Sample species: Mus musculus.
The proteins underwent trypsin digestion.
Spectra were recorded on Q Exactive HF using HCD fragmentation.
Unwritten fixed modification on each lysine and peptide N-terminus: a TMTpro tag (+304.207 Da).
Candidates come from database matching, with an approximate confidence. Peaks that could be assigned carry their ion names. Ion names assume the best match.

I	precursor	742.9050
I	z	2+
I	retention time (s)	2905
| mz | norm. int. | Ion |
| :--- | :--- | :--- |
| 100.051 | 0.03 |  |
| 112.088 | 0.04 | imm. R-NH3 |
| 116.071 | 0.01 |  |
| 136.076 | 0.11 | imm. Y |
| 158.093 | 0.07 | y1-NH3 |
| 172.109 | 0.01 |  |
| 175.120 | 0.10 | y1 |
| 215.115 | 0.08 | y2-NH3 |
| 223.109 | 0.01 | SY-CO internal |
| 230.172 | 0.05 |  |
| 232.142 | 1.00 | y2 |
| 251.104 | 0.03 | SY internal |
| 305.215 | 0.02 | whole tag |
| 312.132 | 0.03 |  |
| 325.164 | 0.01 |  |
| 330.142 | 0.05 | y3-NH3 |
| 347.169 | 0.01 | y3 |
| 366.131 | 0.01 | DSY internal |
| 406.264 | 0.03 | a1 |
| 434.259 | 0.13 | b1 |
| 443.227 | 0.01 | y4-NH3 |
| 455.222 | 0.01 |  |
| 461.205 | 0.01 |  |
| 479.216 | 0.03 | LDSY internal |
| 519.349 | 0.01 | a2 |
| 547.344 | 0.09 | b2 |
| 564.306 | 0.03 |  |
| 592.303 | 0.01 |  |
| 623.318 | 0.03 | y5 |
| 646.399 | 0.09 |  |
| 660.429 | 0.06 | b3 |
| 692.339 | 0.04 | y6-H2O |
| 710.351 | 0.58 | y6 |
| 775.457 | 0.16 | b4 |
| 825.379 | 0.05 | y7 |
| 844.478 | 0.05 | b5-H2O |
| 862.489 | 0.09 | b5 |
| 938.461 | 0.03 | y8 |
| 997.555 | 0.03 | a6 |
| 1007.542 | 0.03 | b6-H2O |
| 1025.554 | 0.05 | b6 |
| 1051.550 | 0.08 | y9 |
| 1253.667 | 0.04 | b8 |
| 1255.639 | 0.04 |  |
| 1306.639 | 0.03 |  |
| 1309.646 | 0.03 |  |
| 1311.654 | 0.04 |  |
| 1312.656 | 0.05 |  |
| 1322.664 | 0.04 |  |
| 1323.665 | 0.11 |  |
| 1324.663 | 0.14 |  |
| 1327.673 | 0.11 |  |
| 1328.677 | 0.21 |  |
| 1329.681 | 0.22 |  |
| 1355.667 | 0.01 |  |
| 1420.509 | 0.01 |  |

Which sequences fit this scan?
ELLDSYIDGR
Match probability: 99%

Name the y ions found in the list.
y1, y2, y3, y5, y6, y7, y8 and y9.

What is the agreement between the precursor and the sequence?
Theoretical m/z 742.8994; mass error +7.5 ppm.